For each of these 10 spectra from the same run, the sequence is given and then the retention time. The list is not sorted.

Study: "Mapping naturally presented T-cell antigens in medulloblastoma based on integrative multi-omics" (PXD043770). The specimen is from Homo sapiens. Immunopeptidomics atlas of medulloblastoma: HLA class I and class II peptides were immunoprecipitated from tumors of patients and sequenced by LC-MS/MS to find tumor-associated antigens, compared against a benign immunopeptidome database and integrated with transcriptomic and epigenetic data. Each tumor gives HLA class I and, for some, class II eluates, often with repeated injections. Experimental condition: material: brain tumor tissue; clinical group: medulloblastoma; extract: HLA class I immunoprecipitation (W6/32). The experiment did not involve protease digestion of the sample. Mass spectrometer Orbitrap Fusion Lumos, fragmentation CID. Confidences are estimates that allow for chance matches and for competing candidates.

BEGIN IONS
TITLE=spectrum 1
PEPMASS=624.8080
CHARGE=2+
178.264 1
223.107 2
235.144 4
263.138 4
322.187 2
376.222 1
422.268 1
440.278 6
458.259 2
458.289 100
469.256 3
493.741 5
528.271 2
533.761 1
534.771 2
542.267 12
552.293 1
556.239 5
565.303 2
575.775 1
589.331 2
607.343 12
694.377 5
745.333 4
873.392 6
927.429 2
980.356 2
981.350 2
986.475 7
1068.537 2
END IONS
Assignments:
322.187 → y2
469.256 → y3
745.333 → y5
873.392 → y6
986.475 → y7
493.741 → y7 2+
263.138 → b2
376.222 → b3
927.429 → b7
542.267 → b8 2+
552.293 → y4-CH4SO
235.144 → a2
Peptide call: VYIQEM(ox)FRF [99%]
RT: 68.3 min

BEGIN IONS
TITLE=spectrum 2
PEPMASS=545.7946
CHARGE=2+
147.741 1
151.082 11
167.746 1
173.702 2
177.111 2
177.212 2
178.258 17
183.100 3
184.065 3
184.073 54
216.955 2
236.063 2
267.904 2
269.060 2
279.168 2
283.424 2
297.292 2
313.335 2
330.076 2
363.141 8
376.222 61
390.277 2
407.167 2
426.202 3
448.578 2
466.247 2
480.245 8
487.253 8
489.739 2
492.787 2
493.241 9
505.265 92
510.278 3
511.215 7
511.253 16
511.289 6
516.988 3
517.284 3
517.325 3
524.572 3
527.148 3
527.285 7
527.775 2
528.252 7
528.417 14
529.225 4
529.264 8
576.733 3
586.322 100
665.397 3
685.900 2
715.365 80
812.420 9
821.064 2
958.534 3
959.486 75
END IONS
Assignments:
279.168 → y2
376.222 → y3
505.265 → y4
487.253 → b4
586.322 → b5
715.365 → b6
812.420 → b7
959.486 → b8
Peptide call: LPEFVEPFL [99%]
RT: 97.1 min

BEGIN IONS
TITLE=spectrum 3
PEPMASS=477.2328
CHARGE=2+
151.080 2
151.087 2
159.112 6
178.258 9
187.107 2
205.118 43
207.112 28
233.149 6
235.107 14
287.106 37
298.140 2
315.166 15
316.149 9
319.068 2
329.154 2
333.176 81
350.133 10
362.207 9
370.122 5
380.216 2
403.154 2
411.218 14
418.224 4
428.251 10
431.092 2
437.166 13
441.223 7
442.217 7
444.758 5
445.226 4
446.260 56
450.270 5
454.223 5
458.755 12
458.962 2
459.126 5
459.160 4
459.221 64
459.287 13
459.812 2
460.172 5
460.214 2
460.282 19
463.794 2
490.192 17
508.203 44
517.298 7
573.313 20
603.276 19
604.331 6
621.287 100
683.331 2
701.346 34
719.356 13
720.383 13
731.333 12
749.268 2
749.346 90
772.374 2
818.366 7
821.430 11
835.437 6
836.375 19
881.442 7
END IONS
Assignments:
205.118 → y2
333.176 → y3
446.260 → y4
517.298 → y5
604.331 → y6
719.356 → y7
235.107 → b2
350.133 → b3
437.166 → b4
508.203 → b5
621.287 → b6
749.346 → b7
836.375 → b8
187.107 → y2-H2O
315.166 → y3-H2O
316.149 → y3-NH3
428.251 → y4-H2O
701.346 → y7-H2O
490.192 → b5-H2O
603.276 → b6-H2O
731.333 → b7-H2O
818.366 → b8-H2O
207.112 → a2
Peptide call: SFDSALQSV [99%]
Probably co-isolated: RYGPVFTI, charge 2, m/z 476.77; its peaks: y2 233.149, y3 380.216, b5 573.313, b6 720.383, b7 821.430
RT: 63.5 min

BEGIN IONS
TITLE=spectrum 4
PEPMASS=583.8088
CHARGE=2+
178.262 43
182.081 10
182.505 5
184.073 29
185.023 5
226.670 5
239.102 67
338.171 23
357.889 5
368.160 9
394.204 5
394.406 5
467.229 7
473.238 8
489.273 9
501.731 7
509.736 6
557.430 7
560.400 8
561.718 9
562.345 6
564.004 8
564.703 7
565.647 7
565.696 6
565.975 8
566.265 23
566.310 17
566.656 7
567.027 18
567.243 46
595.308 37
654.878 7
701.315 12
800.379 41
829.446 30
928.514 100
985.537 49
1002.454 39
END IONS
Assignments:
182.081 → y1
239.102 → y2
338.171 → y3
595.308 → y6
473.238 → b4
829.446 → b8
928.514 → b9
985.537 → b10
Peptide call: FPLDVGSIVGY [99%]
RT: 92.6 min

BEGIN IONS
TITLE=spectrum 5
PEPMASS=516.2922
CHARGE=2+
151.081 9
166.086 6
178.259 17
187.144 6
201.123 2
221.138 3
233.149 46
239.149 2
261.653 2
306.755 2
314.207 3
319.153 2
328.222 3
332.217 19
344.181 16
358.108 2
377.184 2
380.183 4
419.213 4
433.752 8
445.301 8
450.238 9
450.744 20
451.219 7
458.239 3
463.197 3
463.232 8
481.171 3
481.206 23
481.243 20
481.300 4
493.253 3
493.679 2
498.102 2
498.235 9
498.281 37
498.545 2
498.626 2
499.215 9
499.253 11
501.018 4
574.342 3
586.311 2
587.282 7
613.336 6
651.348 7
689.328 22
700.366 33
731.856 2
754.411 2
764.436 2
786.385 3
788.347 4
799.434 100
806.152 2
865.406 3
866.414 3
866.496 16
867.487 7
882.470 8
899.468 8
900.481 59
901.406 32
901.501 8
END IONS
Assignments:
233.149 → y2
332.217 → y3
445.301 → y4
574.342 → y5
458.239 → b4
587.282 → b5
700.366 → b6
799.434 → b7
900.481 → b8
314.207 → y3-H2O
866.496 → y8-H2O
867.487 → y8-NH3
882.470 → b8-H2O
201.123 → int(VT)
Peptide call: FPNVEIVTI [99%]
RT: 85.6 min

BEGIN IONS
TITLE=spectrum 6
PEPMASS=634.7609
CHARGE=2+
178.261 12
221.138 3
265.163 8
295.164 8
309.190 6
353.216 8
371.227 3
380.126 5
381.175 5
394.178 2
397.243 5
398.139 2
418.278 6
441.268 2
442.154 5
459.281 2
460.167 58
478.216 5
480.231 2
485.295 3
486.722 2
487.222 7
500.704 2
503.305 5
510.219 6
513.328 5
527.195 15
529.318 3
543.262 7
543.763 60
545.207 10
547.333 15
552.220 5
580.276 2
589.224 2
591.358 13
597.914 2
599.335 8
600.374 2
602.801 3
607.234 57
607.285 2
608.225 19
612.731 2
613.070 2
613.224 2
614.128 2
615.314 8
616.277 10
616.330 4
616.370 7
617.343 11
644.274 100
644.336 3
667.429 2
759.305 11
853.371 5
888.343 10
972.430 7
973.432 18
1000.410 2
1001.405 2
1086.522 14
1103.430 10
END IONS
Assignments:
381.175 → y3
510.219 → y4
398.139 → b3
545.207 → b4
644.274 → b5
759.305 → b6
888.343 → b7
1103.430 → b9
607.234 → y5-H2O
608.225 → y5-NH3
853.371 → y7-H2O
1000.410 → y8-H2O
1001.405 → y8-NH3
380.126 → b3-H2O
527.195 → b4-H2O
580.276 → b5-CH4SO
616.277 → a5
394.178 → int(M(ox)FV)
460.167 → int(DENT)
Peptide call: SYM(ox)FVDENTF [99%]
RT: 72.7 min

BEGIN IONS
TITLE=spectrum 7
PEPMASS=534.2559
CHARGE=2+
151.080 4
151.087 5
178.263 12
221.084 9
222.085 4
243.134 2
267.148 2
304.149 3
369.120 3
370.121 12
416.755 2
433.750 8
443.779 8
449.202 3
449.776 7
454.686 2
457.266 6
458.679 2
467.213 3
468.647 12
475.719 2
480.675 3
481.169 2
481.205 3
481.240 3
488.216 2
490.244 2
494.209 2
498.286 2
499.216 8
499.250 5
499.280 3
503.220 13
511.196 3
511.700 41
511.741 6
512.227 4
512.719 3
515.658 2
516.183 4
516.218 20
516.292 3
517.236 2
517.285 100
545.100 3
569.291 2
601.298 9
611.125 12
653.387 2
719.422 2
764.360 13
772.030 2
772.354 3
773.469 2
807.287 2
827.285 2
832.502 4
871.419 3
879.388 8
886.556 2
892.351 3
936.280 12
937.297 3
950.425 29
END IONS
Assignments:
304.149 → y3
467.213 → y4
488.216 → b4
601.298 → b5
764.360 → b6
879.388 → b7
950.425 → b8
449.202 → y4-H2O
Peptide call: FPDQLYDAV [99%]
RT: 73.5 min

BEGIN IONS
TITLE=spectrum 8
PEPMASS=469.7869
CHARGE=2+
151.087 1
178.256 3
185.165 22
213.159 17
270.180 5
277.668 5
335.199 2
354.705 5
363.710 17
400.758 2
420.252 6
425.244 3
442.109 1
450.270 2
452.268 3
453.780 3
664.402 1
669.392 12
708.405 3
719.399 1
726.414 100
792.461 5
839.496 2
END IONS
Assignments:
669.392 → y6
335.199 → y6 2+
726.414 → y7
363.710 → y7 2+
839.496 → y8
420.252 → y8 2+
213.159 → b2
270.180 → b3
664.402 → b7
792.461 → b8
277.668 → y5-H2O 2+
708.405 → y7-H2O
354.705 → y7-H2O 2+
450.270 → b5-H2O
185.165 → a2
Peptide call: VLGPTPVQK [99%]
RT: 33.7 min

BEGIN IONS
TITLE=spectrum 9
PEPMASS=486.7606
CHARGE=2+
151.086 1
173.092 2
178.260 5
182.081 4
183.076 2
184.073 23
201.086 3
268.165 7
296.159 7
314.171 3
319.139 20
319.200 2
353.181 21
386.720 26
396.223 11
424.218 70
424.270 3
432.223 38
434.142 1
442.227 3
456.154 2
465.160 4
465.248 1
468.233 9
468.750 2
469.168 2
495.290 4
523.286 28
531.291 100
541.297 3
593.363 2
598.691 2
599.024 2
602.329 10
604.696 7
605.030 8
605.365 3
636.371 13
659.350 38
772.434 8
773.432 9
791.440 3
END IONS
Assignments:
182.081 → y1
319.139 → y2
432.223 → y3
531.291 → y4
602.329 → y5
659.350 → y6
772.434 → y7
386.720 → y7 2+
201.086 → b2
314.171 → b3
442.227 → b5
541.297 → b6
791.440 → b8
396.223 → b8 2+
183.076 → b2-H2O
296.159 → b3-H2O
353.181 → b4-H2O
424.218 → b5-H2O
523.286 → b6-H2O
636.371 → b7-H2O
773.432 → b8-H2O
173.092 → a2
Peptide call: EAIGAVIHY [99%]
RT: 55.5 min

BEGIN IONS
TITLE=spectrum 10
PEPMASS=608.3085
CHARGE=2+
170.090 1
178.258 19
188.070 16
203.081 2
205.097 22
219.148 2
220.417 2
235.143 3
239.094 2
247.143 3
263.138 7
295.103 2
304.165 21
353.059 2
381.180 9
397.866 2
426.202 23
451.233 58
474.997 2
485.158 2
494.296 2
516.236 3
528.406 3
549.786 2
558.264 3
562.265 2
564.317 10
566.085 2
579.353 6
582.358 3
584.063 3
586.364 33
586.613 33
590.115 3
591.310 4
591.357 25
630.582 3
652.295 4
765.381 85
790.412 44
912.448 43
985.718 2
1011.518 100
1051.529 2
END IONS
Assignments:
205.097 → y1
304.165 → y2
451.233 → y3
564.317 → y4
790.412 → y6
263.138 → b2
426.202 → b3
652.295 → b5
765.381 → b6
912.448 → b7
1011.518 → b8
235.143 → a2
219.148 → int(FV-CO)
247.143 → int(FV)
Peptide call: VYYPELFVW [99%]
RT: 103.1 min